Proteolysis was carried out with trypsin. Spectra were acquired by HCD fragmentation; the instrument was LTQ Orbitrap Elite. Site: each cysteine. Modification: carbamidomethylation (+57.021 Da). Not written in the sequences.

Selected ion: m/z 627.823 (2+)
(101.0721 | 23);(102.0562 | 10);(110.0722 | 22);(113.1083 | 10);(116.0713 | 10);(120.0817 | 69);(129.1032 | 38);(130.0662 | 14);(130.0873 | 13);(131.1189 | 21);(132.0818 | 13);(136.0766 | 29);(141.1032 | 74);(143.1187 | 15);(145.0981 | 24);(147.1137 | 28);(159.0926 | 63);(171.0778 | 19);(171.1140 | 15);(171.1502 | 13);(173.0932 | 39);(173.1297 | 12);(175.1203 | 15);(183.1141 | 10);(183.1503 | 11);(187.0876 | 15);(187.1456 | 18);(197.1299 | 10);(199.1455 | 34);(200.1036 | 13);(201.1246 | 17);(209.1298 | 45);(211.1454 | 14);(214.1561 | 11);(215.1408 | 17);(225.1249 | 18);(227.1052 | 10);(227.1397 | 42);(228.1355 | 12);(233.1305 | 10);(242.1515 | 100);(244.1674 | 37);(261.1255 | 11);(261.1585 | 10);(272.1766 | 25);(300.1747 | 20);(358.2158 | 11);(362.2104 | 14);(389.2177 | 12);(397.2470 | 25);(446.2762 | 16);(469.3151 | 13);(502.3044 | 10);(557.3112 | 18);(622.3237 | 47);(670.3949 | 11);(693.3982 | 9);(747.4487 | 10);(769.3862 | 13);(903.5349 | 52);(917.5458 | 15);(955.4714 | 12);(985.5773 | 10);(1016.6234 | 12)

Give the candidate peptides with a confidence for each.
1. IWWFPYTNK 0.99

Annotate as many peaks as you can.
147.1137 y1, 261.1585 y2, 362.2104 y3, 622.3237 y5, 769.3862 y6, 955.4714 y7, 300.1747 b2, 129.1032 y1-H2O, 130.0873 y1-NH3, 272.1766 a2, 120.0817 imm F, 136.0766 imm Y, 159.0926 imm W

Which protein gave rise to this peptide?
D-arabinono-1,4-lactone oxidase (ALO1, O93852), residues 240 to 248.

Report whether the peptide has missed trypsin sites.
None were missed.

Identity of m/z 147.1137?
m/z 147.1137 is y1: the last residue (K), charge 1+.